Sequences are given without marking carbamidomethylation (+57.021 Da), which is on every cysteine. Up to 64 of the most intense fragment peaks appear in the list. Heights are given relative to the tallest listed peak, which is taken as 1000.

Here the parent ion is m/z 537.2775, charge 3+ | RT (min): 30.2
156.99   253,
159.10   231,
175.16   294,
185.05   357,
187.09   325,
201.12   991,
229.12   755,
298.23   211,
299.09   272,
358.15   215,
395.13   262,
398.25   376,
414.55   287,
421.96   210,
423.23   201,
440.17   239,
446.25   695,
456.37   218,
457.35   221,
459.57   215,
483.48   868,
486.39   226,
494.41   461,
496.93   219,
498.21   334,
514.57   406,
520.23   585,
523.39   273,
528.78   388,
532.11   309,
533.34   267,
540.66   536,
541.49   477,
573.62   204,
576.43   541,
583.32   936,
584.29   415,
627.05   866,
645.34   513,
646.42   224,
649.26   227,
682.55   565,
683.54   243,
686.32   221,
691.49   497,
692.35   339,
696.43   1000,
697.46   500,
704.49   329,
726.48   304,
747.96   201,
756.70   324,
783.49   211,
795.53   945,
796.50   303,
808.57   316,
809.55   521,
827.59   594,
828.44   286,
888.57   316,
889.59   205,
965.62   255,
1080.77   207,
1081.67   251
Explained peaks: 175.16 y1; 446.25 y4; 583.32 y5; 696.43 y6; 795.53 y7; 398.25 y7(2+); 965.62 y9; 483.48 y9(2+); 540.66 y10(2+); 576.43 y11(2+); 627.05 y12(2+); 691.49 y13(2+); 229.12 b2; 358.15 b3; 645.34 b6; 514.57 b10(2+); 201.12 a2; 584.29 y5 isotope; 646.42 b6 isotope; 697.46 y6 isotope; 796.50 y7 isotope
Peptide candidates:
1. VEETADGLVIHGVDR - 99%
Monoisotopic mass: 1608.8107 Da
Precursor mass error: -0.0 ppm
Matched intensity: 48%
Cleavages seen: 10 of 14
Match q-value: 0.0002
Neutral mass: 1608.811 Da

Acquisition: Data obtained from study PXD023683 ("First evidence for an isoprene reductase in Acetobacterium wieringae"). Experimental condition: organism: enrichment culture (Acetobacterium wieringae and Comamonas sp.); material: cells; medium: H2/bicarbonate minimal medium; treatment: isoprene; time: 10 days. Digest: trypsin. MS instrument: Orbitrap Fusion Lumos | fragmentation: HCD. Fragments were measured at unit resolution, so match them within 0.5 m/z.